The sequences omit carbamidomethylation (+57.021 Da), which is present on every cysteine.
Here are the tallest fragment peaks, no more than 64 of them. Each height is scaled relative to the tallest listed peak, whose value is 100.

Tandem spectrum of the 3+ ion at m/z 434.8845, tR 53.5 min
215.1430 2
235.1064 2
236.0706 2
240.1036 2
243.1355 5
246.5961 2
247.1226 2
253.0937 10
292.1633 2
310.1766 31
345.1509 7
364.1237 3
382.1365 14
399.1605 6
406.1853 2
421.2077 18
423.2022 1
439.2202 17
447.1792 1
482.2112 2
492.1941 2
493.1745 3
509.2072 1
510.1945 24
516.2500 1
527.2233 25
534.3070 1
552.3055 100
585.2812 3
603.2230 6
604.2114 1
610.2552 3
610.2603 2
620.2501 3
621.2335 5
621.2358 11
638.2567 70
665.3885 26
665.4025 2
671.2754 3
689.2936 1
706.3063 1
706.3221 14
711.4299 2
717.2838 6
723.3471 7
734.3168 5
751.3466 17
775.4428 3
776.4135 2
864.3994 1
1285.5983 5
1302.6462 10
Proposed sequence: DHEQQILEYK (prob. 99%)
Chemical formula: C57H87N15O20 | Calculated mass: 1301.6252 Da | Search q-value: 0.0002 | Protein match: Lamin-B3 (lmnb3.L, P10999) | Location: 250-259 | Stretches of unproven order: D1-H2, Y9-K10
Marked peaks: 310.18 y2 +YK, 439.22 y3 +E, 552.31 y4 +L, 665.39 y5 +I, 253.09 b2 +DH, 382.14 b3 +E, 510.19 b4 +Q, 638.26 b5 +Q, 421.21 y3-H2O, 775.44 y6-H2O, 776.41 y6-NH3, 364.12 b3-H2O, 246.60 b4-H2O^2, 620.25 b5-H2O, 621.23 b5-NH3, 734.32 b6-NH3, 610.26 a5, 243.14 internal LE

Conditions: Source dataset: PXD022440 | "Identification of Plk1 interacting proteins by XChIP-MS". The sample analysed here came from Xenopus laevis. The sample: material: chromatin immunoprecipitate from sperm nuclei replicated in egg extract; extract: formaldehyde cross-linked chromatin immunoprecipitation, in-gel tryptic digest. The protease used was trypsin. MS used: TripleTOF 4600.